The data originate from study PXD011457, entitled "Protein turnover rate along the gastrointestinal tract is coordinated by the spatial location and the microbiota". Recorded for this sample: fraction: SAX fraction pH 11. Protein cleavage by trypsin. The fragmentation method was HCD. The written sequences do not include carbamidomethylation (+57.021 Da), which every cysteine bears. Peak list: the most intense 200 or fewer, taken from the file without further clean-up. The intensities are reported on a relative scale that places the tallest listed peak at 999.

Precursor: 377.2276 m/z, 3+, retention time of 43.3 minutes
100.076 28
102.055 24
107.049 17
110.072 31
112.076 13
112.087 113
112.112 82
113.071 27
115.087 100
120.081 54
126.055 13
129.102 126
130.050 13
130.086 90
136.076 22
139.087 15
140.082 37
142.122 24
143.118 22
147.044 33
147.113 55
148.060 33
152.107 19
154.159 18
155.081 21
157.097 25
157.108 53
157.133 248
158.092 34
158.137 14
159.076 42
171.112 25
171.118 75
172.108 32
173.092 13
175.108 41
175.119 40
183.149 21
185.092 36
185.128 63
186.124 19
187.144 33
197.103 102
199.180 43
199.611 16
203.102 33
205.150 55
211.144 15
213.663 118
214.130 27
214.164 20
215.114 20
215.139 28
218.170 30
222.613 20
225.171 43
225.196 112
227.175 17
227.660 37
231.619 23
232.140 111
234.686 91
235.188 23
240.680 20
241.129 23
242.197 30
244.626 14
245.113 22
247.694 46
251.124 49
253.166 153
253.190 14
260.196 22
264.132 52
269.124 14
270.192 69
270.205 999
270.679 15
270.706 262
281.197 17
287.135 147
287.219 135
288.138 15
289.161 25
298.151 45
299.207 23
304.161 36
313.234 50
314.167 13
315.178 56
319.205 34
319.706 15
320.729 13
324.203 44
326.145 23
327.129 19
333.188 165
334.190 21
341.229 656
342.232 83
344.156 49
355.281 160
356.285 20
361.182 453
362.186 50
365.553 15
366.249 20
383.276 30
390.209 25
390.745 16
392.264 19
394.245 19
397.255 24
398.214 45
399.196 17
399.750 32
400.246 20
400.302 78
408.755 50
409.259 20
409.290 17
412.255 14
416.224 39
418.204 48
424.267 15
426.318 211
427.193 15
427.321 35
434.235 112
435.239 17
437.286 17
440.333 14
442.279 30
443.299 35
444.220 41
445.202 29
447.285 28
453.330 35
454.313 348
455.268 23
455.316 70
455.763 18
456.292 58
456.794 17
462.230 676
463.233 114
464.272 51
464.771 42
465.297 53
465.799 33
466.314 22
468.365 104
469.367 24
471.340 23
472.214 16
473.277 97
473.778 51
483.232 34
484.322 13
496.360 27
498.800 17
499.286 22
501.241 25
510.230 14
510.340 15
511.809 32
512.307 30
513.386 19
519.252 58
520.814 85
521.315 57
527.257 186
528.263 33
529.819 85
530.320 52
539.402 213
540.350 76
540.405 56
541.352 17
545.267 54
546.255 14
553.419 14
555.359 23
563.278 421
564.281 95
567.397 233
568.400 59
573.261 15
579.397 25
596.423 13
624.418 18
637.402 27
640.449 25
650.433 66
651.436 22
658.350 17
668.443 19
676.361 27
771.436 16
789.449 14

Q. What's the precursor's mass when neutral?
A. Applying (m/z − 1.00728) × 3 yields 1128.661 Da.

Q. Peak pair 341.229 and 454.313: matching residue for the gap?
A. The gap amounts to 113.084; the matching residue is leucine or isoleucine (L/I) at residue mass 113.084.

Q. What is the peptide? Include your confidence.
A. ALRLLTTGRE
Probability correct: 99%

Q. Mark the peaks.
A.
462.230: y4
341.229: b3
361.182: y3
563.278: y5
454.313: b4
157.133: a2
567.397: b5
539.402: a5
426.318: a4
287.135: y2-17
463.233: y4 M+1
112.087: R-17 immonium
473.277: y8^2
564.281: y5 M+1
529.819: y9^2
520.814: y9-18^2
342.232: b3 M+1
171.118: b3^2
455.316: b4 M+1
270.192: LR internal
650.433: b6-18
185.128: b2
568.400: b5 M+1
521.315: y9-18^2 M+1
315.178: TGR internal
540.405: a5 M+1
545.267: y5-18
530.320: y9^2 M+1
473.778: y8^2 M+1
464.272: y8-18^2
362.186: y3 M+1
313.234: a3
344.156: y3-17
324.203: b3-17
199.180: LL-28 internal
464.771: y8-18^2 M+1
159.076: TG internal
175.108: TT-28 internal
444.220: y4-18
416.224: TTGR internal
227.660: b4^2
304.161: y2
185.092: TT-18 internal
427.321: a4 M+1
148.060: y1
203.102: TT internal
187.144: LT-28 internal
242.197: LR-28 internal
383.276: LRL internal
445.202: y4-17
215.139: LT internal
214.130: GR internal
496.360: LRLL internal
676.361: y6
640.449: a6
102.055: E immonium
231.619: y4^2
651.436: b6-18 M+1
222.613: y4-18^2
668.443: b6
437.286: b4-17
227.175: LL internal
658.350: y6-18
771.436: y7-18
288.138: y2-17 M+1
546.255: y5-17
158.137: a2 M+1
789.449: y7
484.322: RLLT internal
130.050: y1-18

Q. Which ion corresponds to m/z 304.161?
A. The annotation at m/z 304.161 is y2, which stands for the last 2 residues (RE), charge 1+.

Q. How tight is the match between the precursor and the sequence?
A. Taking 377.2278 as the calculated m/z, the error equals -0.5 ppm.

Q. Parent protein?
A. Vacuolar protein sorting-associated protein VTA1 homolog (Vta1, Q9CR26), residues 300 to 309.

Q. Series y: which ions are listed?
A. y1, y2, y3, y4, y5, y6, y7, y8 and y9.